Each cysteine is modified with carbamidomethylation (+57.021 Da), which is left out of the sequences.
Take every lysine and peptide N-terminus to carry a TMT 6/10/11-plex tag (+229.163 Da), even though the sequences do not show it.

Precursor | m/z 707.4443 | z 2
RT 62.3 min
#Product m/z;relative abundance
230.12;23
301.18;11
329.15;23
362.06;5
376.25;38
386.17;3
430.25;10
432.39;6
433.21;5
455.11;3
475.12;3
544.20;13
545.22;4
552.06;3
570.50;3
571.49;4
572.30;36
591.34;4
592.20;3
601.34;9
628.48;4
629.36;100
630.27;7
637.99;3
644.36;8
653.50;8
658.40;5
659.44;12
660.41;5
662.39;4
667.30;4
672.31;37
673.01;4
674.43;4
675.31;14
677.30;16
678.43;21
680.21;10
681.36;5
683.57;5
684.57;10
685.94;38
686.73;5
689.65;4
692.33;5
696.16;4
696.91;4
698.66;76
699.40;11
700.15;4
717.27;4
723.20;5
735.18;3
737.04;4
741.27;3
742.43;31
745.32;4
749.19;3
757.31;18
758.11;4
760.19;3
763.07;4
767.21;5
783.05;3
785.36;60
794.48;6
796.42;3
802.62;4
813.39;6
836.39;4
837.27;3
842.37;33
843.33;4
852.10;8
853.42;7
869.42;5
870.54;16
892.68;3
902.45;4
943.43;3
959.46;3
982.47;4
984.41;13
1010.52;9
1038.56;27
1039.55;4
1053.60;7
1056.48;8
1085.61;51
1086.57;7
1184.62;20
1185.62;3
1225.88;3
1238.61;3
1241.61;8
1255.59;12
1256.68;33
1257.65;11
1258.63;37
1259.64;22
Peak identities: a(1) 301.18 | b(1) 329.15 | y(1) 376.25 | b(2) 430.25 | b(3) 544.20 | b(3) iso1 545.22 | y(3) 572.30 | y(4) 629.36 | y(4) iso1 630.27 | a(4) 644.36 | b(4) 672.31 | precursor-18(2+) 698.66 | precursor-17(2+) 699.40 | y(5) 742.43 | b(5) 785.36 | b(6) 842.37 | b(6) iso1 843.33 | y(6)-17 853.42 | y(6) 870.54 | y(7) 984.41 | a(8) 1010.52 | b(8) 1038.56 | b(8) iso1 1039.55 | y(8) 1085.61 | y(8) iso1 1086.57
First choice: VTNQIGPVK, 0.99
Mods: only the fixed ones
Molecular formula: C58[13C]8H114N14[15N]2O17
Cleavages seen: 7 of 8
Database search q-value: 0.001
Source protein: Nidogen-2 (NID2, Q14112)
Specificity: one end was not made by the enzyme
Order not fixed by the main ion series: P7-V8

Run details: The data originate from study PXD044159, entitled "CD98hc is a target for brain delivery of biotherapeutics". The sample originates from Homo sapiens. Cleavage enzyme: trypsin. Mass spectrometer: Orbitrap Fusion. Fragmentation method: CID. MS2 resolution: low (0.5 m/z tolerance).